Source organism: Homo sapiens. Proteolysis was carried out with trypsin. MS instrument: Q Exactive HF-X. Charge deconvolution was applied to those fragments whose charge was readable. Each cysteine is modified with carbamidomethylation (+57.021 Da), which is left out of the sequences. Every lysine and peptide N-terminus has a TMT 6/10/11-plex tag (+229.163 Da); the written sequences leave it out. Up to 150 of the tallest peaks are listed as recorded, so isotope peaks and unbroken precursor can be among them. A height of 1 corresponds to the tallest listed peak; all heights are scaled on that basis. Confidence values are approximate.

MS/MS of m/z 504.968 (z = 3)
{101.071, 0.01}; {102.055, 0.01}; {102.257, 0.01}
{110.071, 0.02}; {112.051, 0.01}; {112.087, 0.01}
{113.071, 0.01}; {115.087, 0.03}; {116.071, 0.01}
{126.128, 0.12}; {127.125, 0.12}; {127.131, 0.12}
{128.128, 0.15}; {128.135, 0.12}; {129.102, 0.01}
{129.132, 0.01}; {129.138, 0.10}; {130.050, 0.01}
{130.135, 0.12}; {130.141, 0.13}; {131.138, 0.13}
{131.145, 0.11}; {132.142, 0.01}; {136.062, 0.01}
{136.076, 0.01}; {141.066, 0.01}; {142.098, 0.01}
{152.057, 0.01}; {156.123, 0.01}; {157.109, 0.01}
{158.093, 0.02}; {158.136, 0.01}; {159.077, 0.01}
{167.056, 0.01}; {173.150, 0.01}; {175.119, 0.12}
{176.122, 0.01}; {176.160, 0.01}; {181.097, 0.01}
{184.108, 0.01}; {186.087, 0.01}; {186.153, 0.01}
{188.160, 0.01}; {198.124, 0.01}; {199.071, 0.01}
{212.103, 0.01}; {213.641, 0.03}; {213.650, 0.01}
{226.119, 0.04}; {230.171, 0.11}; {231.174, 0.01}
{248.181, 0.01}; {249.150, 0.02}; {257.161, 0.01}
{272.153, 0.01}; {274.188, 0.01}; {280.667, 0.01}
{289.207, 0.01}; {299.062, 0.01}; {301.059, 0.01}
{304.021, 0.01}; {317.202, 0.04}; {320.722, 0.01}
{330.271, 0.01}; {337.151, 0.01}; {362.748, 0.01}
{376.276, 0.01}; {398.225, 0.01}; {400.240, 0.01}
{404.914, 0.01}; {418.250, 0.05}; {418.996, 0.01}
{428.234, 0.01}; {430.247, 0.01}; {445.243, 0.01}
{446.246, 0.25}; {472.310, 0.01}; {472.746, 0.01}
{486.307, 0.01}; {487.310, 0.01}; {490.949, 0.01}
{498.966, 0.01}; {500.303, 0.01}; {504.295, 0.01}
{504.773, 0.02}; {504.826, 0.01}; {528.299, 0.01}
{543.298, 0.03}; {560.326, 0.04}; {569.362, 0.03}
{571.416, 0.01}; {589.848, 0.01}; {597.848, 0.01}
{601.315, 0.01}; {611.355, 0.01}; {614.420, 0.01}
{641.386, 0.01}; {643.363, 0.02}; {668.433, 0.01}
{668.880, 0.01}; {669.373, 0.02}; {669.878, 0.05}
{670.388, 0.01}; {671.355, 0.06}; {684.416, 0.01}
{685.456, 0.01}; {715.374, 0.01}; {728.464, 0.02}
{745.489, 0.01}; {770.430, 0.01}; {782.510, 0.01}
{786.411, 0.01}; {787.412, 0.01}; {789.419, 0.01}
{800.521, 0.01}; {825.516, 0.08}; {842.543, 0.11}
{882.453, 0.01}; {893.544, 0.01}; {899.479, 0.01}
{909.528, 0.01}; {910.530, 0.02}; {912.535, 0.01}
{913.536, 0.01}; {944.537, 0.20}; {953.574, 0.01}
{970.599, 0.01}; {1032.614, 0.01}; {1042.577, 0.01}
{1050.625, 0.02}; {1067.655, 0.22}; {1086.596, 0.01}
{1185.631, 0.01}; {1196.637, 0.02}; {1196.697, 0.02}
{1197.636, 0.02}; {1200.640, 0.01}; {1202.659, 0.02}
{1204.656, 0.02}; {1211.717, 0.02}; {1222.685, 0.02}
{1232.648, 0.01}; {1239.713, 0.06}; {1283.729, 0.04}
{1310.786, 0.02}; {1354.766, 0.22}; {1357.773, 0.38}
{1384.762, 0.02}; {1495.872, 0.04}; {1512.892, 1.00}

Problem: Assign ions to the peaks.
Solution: 175.119 = y1; 274.188 = y2; 745.489 = y4; 842.543 = y5; 970.599 = y6; 1067.655 = y7; 1196.697 = y8; 317.202 = b1; 446.246 = b2; 543.298 = b3; 671.355 = b4; 882.453 = b6; 1239.713 = b7; 157.109 = y1-H2O; 158.093 = y1-NH3; 257.161 = y2-NH3; 614.420 = y3-NH3; 728.464 = y4-NH3; 825.516 = y5-NH3; 953.574 = y6-NH3; 1050.625 = y7-NH3; 589.848 = y8-H2O(2+); 428.234 = b2-H2O; 1222.685 = b7-NH3; 611.355 = b7-H2O(2+); 289.207 = a1; 418.250 = a2; 643.363 = a4; 1211.717 = a7; 498.966 = p-H2O(3+); 1512.892 = p; 569.362 = int(PNK); 668.433 = int(PNKV); 893.544 = int(PQPNKV); 101.071 = immonium Q; 102.055 = immonium E; 112.087 = immonium R-NH3; 230.171 = tag ion; 126.128 = tag reporter; 127.125 = tag reporter; 127.131 = tag reporter; 128.128 = tag reporter; 128.135 = tag reporter; 129.132 = tag reporter; 129.138 = tag reporter; 130.135 = tag reporter; 130.141 = tag reporter; 131.138 = tag reporter; 131.145 = tag reporter; 132.142 = tag reporter M+1; 176.122 = y1 M+1; 231.174 = tag ion M+1

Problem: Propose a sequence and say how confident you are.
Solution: SEPQPNKVR
Assignment confidence: firm
Other contenders: n/a

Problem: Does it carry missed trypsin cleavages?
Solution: The enzyme failed to cut after K7, giving a count of 1.

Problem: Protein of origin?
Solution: E3 ubiquitin-protein ligase MYCBP2 (MYCBP2, O75592), residues 2461 to 2469.

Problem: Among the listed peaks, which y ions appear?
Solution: y1, y2, y4, y5, y6, y7 and y8.